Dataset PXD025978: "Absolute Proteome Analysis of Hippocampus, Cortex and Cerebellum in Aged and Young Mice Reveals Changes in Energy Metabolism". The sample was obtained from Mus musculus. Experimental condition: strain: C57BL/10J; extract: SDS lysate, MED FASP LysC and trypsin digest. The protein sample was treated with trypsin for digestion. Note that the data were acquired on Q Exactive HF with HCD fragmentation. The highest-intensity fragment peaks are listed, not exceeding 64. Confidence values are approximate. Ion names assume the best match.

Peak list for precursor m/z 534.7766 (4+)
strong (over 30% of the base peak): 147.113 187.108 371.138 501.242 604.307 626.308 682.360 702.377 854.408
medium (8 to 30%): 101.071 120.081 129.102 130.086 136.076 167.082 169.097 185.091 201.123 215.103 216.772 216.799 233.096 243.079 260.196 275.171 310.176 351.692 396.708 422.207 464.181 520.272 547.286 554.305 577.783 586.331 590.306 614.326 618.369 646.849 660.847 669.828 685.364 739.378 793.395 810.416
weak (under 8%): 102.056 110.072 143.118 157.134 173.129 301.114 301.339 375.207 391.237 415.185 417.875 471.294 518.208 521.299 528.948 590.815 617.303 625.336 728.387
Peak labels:
mz,ion
501.242,b4+
147.113,y1+
626.308,y10++
614.326,b5+
685.364,b6+
129.102,y1-H2O+
101.071,imm Q
130.086,y1-NH3+
310.176,y2+
136.076,imm Y
577.783,y9++
520.272,y8++
586.331,a5+
669.828,y11++
417.875,y10+++
102.056,imm E
110.072,imm H
617.303,y10-H2O++
Leading candidate: DRTQIALSPN[Deamidated]NHEVHIYK [80%] or DRTQIALSPNN[Deamidated]HEVHIYK [15%]
Same sequence; the site is what is uncertain.